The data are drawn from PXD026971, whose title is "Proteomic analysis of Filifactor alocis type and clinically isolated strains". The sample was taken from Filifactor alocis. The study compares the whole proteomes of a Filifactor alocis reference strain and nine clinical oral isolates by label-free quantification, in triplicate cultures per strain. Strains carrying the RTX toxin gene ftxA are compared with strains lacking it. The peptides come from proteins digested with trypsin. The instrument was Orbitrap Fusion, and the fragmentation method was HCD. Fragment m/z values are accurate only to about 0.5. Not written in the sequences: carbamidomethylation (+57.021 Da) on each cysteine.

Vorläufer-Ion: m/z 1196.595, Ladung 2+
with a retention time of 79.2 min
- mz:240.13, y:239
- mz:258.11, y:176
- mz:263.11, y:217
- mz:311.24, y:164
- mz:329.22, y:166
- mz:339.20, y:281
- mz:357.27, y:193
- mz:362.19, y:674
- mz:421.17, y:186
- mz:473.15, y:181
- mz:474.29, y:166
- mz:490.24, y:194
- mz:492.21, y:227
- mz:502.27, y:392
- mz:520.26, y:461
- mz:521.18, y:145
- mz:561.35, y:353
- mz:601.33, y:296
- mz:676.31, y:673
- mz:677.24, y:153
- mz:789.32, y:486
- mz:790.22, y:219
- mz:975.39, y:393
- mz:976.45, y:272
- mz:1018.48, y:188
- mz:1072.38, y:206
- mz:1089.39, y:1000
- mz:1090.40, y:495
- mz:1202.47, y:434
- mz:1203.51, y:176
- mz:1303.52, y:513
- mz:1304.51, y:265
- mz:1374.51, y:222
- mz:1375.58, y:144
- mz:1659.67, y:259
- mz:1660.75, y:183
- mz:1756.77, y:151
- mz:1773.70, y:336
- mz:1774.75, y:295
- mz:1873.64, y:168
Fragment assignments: y4 (362.19); y5 +Q (490.24); y6 +A (561.35); y7 +D (676.31); y8 +L (789.32); y9 +W (975.39); y11 +IN (1202.47); y12 +T (1303.52); y13 +A (1374.51); y16 +GNN (1659.67); y17 +N (1773.70); b3 +VGT (258.11); b4 +V (357.27); b5 +Y (520.26); y5-NH3 (473.15); y17-NH3 (1756.77); b3-H2O (240.13); b4-H2O (339.20); b5-H2O (502.27); b6-H2O (601.33); a4 (329.22); a5 (492.21); b10 or y19²⁺ (1018.48); b11-NH3 or y10-NH3 (1072.38); y10 or b11 (1089.39); b5 iso1 (521.18); y7 iso1 (677.24); y9 iso1 (976.45); y11 iso1 (1203.51); y12 iso1 (1304.51); y13 iso1 (1375.58); y16 iso1 (1660.75); y17 iso1 (1774.75)
Top hit: VGTVYVNGNNATINWLDAQGASK [confident, 99%]
Modifications: none; Elemental formula: C104H162N30O35; Intensity explained: 86%; Protein: SLH domain-containing protein (HMPREF0389_01571, D6GTY1); Protein positions: 242-264; Species: Filifactor alocis; Neutral mass: 2391.175 Da; Residues the ladder does not order: V1-T3, G8-N10, I13-N14, G20-K23